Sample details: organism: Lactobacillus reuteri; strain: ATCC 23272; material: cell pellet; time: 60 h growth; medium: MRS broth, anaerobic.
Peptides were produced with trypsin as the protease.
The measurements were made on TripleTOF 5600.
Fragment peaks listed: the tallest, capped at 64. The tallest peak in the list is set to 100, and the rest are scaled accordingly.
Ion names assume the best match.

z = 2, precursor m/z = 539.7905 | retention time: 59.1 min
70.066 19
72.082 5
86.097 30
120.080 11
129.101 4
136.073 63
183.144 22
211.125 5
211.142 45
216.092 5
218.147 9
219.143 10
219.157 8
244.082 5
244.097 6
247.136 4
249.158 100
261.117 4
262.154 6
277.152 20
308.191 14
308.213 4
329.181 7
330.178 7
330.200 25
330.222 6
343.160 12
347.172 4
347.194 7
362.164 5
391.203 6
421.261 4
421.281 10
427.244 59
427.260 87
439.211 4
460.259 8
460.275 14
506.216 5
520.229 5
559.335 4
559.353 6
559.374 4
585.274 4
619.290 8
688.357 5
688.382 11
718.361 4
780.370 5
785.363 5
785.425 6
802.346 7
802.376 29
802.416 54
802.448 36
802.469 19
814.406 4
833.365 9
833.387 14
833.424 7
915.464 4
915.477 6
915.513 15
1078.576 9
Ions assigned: 218.147: y2+; 347.194: y3+; 460.275: y4+; 559.353: y5+; 688.382: y6+; 802.416: y7+; 915.513: y8+; 277.152: b2+; 391.203: b3+; 520.229: b4+; 619.290: b5+; 129.101: y1-H2O+; 329.181: y3-H2O+; 330.178: y3-NH3+; 785.425: y7-NH3+; 915.464: b8-NH3+; 249.158: a2+; 1078.576: parent+; 343.160: internal-NEV; 72.082: imm. V; 86.097: imm. L/I; 136.073: imm. Y
Call: YLNEVLEAK (0.99)
PTMs: none
Calculated monoisotopic mass: 1077.5706 Da
Share of listed intensity explained: 42%
Bonds covered: 7 of 8
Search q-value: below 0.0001
Protein: Tryptophan--tRNA ligase (trpS, A5VI00)
Protein positions: 282-290
Organism: Limosilactobacillus reuteri
Precursor neutral mass: 1077.566 Da
Order taken from the database: A8-K9